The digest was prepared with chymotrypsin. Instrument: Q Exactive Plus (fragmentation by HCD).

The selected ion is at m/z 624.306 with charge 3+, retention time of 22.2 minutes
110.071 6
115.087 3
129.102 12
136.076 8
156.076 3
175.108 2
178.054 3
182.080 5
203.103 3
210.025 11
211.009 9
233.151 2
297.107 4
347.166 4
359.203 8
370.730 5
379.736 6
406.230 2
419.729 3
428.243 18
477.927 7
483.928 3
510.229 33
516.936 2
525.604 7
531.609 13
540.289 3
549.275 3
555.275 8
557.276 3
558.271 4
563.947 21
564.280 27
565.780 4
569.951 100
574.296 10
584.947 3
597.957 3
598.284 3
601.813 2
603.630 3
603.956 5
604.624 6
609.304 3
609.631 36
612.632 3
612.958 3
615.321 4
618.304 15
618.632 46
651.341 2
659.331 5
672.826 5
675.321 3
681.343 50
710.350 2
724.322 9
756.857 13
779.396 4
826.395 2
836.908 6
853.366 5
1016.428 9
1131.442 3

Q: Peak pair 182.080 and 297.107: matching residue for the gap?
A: Taking the difference yields 115.027, in agreement with aspartate (D), residue mass 115.027.

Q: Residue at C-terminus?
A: Tyrosine [Y].

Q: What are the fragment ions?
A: 182.080 y1+ +Y, 297.107 y2+ +D, 510.229 y4+ +GR, 724.322 y6+ +VD, 853.366 y7+ +E, 1016.428 y8+ +Y, 756.857 y12++, 203.103 b2+ +TT, 359.203 b3+ +R, 370.730 b6++ +PKR, 428.243 b7++ +D, 574.296 b9++ +YE, 681.343 b11++ +VD, 826.395 y13-NH3++, 419.729 b7-NH3++, 565.780 b9-NH3++, 615.321 b10-NH3++, 672.826 b11-NH3++, 779.396 b13-NH3++, 836.908 b14-NH3++, 175.108 a2+, 618.304 prec-H2O+++, 618.632 prec-NH3+++, 136.076 imm. Y

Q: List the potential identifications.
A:
#1 TTRPKRDYEVDGRDY | secure

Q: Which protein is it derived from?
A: Disks large homolog 2 (DLG2, Q15700), residues 712 to 726; it is shared, with other genes numbering 1.